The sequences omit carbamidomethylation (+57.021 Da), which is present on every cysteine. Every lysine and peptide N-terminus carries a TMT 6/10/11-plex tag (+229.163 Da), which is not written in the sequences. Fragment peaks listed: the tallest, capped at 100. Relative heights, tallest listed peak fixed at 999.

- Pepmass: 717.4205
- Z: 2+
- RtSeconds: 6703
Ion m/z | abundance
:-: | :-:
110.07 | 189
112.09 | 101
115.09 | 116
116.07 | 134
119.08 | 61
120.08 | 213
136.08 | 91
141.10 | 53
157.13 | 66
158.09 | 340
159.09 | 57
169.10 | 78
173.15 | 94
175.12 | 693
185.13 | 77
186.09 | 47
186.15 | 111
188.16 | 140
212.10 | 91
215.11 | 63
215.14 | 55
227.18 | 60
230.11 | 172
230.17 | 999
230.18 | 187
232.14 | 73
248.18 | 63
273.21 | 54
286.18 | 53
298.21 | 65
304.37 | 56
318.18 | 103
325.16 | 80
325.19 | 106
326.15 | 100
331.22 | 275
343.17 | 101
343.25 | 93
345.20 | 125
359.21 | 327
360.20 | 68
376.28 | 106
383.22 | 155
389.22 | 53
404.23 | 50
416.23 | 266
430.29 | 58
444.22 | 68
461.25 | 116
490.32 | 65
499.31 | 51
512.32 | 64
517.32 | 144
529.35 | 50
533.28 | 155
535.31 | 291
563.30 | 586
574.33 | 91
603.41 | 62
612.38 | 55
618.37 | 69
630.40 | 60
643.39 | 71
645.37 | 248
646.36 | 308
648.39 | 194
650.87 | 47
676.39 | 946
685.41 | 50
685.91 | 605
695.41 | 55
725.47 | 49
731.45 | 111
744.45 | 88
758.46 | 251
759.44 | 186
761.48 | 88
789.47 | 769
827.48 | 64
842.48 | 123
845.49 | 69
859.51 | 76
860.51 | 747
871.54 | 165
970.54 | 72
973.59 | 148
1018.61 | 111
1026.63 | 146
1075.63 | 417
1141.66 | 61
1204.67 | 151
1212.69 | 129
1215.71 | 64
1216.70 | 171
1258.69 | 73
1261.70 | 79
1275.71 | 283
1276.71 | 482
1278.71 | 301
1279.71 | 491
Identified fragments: y1 (175.12), y2 (232.14), y3 (360.20), y4 (461.25), y5 (574.33), y6 (645.37), y7 (758.46), y8 (871.54), y9 (1018.61), y10 (1075.63), b1 (359.21), b2 (416.23), b3 (563.30), b4 (676.39), b5 (789.47), b6 (860.51), b7 (973.59), y1-NH3 (158.09), y2-NH3 (215.11), y3-NH3 (343.17), y4-NH3 (444.22), a1 (331.22), a3 (535.31), a4 (648.39), a5 (761.48), internal-LA-CO (157.13), internal-LA (185.13), internal-QG (186.09), internal-TQ-H2O (212.10), internal-LT (215.14), internal-LL (227.18), internal-TQ (230.11), internal-ALT (286.18), internal-LLA (298.21), internal-GFL (318.18), imm R-NH3 (112.09), imm F (120.08), intact tag (230.17)
Leading candidate: EGFLLALTQGR
Certainty: 0.99
PTMs: only the fixed ones
Chemical formula: C62[13C]4H109N16[15N]O18
Monoisotopic mass: 1432.8241 Da
Error: +1.6 ppm
Explained intensity: 56%
Cleavages seen: 10 of 10
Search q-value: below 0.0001
Protein's organism: Homo sapiens
Observed mass: 1432.826 Da
Order not fixed by the main ion series: none

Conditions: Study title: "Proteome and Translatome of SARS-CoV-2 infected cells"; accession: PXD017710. The sample was obtained from Homo sapiens. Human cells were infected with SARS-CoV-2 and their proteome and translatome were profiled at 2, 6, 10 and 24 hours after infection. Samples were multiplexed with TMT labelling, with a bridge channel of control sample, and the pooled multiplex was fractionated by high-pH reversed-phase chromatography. Conditions of this sample: run type: fraction series; material: cells; fraction: 7. Cleavage enzyme: trypsin. The instrument in this experiment was Q Exactive HF; ions were fragmented by HCD.